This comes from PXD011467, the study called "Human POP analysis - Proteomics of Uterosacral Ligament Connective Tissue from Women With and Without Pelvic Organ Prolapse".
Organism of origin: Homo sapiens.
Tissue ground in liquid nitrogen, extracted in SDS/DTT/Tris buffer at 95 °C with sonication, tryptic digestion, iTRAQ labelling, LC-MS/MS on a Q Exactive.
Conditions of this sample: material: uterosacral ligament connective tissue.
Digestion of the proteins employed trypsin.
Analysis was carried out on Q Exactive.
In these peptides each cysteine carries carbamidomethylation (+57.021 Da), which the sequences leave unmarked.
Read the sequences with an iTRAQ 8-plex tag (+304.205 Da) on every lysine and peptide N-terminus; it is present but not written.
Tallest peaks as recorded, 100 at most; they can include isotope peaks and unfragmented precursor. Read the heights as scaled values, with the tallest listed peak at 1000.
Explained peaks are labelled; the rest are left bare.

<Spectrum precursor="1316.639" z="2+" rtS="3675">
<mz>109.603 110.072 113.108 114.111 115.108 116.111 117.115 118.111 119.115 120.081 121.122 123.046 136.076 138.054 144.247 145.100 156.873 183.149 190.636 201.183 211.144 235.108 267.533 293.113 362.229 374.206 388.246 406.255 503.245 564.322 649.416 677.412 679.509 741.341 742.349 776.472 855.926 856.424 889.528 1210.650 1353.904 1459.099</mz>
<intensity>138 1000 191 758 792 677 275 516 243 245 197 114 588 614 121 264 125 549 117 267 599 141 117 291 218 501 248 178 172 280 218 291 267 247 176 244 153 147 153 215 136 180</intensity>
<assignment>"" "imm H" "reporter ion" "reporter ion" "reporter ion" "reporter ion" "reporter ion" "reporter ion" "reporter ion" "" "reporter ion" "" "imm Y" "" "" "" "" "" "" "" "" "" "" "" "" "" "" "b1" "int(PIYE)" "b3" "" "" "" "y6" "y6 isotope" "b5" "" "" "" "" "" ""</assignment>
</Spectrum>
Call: TTGIVM(ox)DSGDGVTHTVPIYEGY
Match probability: 60%